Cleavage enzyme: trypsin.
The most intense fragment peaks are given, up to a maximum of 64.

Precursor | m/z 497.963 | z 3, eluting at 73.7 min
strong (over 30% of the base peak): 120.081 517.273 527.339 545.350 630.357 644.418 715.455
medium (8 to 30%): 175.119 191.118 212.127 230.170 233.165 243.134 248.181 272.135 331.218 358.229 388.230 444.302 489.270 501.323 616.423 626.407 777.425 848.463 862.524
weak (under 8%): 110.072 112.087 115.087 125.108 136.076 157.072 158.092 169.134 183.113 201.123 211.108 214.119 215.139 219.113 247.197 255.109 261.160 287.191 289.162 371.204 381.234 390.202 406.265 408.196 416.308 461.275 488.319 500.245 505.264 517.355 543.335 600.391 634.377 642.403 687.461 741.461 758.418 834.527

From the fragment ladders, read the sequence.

The precursor, m/z 497.963 with charge state 3+, has neutral mass 1490.867 Da.

The y-ion series, read from the C-terminus, with a start of 19.018 (water plus a proton):
y1 175.119: +156.101 = R
y2 289.162: +114.043 = N
y3 388.230: +99.068 = V
y4 517.273: +129.043 = E
y5 630.357: +113.084 = L/I
y6 777.425: +147.068 = F
y7 848.463: +71.038 = A
From the last y ion up to MH+: 643.41 = an unassigned stretch

We read the b series from the N-terminus, starting from a proton (1.007):
b1 331.218: +330.211 = T with the terminal +229.16
b2 444.302: +113.084 = L/I
b3 545.350: +101.048 = T
b4 644.418: +99.068 = V
b5 715.455: +71.037 = A
b6 862.524: +147.069 = F

The assignment is (tmt)-TLTVAFLEVNR, and calculation gives its mass as 1490.866 Da. Telling L from I takes more than these masses.

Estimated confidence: very strong, 99%
Fragment matches: 120.08 -> imm(F), 545.35 -> b3, 517.27 -> y4, 715.46 -> b5, 644.42 -> b4, 630.36 -> y5, 527.34 -> b3-18, 388.23 -> y3, 175.12 -> y1, 444.30 -> b2, 230.17 -> cleaved tag, 777.43 -> y6, 331.22 -> b1, 272.14 -> y2-17, 848.46 -> y7, 626.41 -> b4-18, 489.27 -> int(FLEV), 233.17 -> int(FL-28), 616.42 -> a4, 243.13 -> int(LE), 191.12 -> int(AF-28), 862.52 -> b6, 289.16 -> y2, 158.09 -> y1-17, 215.14 -> int(LT), 261.16 -> int(FL), 517.36 -> a3, 183.11 -> int(TV-18), 201.12 -> int(TV), 371.20 -> y3-17, 219.11 -> int(AF), 416.31 -> a2, 112.09 -> imm(R-17), 834.53 -> a6, 390.20 -> int(FLE), 687.46 -> a5, 500.25 -> y4-17, 214.12 -> int(VN)